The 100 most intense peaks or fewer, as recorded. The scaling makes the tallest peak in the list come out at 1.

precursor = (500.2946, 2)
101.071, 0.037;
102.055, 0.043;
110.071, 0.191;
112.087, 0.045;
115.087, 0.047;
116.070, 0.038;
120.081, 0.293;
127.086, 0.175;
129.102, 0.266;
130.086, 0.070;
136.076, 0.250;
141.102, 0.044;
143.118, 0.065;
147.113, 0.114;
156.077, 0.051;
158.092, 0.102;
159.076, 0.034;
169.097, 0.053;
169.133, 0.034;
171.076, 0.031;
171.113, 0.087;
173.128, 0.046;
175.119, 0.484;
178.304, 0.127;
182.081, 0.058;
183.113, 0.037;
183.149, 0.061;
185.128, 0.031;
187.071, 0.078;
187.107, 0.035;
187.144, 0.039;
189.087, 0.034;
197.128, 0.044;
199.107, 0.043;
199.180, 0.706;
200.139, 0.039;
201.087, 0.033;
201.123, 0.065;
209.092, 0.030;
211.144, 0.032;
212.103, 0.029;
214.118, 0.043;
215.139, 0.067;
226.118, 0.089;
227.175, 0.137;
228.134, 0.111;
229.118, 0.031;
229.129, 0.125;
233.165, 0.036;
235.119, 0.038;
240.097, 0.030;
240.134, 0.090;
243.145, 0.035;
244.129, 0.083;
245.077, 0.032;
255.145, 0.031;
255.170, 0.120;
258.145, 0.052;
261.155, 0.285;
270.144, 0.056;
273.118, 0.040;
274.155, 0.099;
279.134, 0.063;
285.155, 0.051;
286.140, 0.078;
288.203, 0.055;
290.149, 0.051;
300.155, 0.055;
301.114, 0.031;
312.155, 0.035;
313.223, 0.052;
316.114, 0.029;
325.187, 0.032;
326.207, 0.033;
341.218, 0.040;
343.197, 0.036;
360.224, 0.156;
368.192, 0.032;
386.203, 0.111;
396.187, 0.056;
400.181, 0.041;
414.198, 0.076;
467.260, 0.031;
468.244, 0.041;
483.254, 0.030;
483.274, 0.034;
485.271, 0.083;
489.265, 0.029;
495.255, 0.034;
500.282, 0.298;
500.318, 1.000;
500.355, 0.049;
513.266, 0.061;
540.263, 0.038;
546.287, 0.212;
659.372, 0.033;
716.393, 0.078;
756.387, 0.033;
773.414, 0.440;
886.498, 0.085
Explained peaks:
y_1 +K	147.113
y_2 +N	261.155
y_3 +V	360.224
y_4 +E	489.265
y_5 +G	546.287
y_6 +I	659.372
y_7 +G	716.393
y_8 +G	773.414
y_9 +L	886.498
b_2 +LL	227.175
b_4 +GG	341.218
y_1-H2O	129.102
y_1-NH3	130.086
y_2-H2O	243.145
y_2-NH3	244.129
y_3-NH3	343.197
y_8-NH3	756.387
a_2	199.180
a_4	313.223
int(LGG)	228.134
int(GGIG)	285.155
int(GEV)	286.140
int(IGE)	300.155
int(GEVN)	400.181
imm(E)	102.055
Leading candidate: LLGGIGEVNK [99%]
Formula: C44H78N12O14
Calculated mass: 998.5760 Da
Mass error: -1.4 ppm
Bond coverage: 9 of 9
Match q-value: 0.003
Protein match: V-type proton ATPase subunit F (O3P69_008980, A0AAW0TST5)
Species: Scylla paramamosain

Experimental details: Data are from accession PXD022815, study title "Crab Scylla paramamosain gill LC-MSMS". The sample was prepared from Scylla paramamosain. The digest was prepared with trypsin. Instrument used: Orbitrap Fusion Lumos. Fragmentation used: HCD.